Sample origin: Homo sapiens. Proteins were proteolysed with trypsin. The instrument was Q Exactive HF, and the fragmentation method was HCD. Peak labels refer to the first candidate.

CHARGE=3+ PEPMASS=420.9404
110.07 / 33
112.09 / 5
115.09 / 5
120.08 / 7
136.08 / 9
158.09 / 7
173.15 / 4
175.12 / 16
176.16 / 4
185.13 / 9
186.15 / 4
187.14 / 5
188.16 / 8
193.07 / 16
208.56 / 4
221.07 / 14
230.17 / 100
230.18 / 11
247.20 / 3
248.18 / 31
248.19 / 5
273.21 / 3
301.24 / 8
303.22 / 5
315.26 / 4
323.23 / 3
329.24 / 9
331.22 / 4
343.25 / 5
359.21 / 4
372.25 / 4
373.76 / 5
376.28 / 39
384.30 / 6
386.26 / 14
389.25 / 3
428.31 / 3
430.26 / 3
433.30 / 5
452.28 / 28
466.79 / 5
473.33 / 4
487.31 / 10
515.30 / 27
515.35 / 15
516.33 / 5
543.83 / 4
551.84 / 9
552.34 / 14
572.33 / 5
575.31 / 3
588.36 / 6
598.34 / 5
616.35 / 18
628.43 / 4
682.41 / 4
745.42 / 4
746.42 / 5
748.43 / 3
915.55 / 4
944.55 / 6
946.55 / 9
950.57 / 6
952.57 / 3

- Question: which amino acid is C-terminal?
  Lysine [K].

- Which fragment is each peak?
  376.28	y1 +K(+229.16)
323.23	y3^2 +IR
373.76	y4^2 +T
466.79	y6^2 +GE
329.24	b1 +(+229.16)-V
386.26	b2 +G
515.30	b3 +E
616.35	b4 +T
515.35	y2-NH3
628.43	y3-NH3
915.55	y6-NH3
598.34	b4-H2O
301.24	a1
487.31	a3
588.36	a4
112.09	immonium R-NH3
230.17	cleaved tag

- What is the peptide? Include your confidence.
  (+229.16)-VGETIRK(+229.16), probability 0.95

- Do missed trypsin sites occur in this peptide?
  Missed sites: 1, after R6.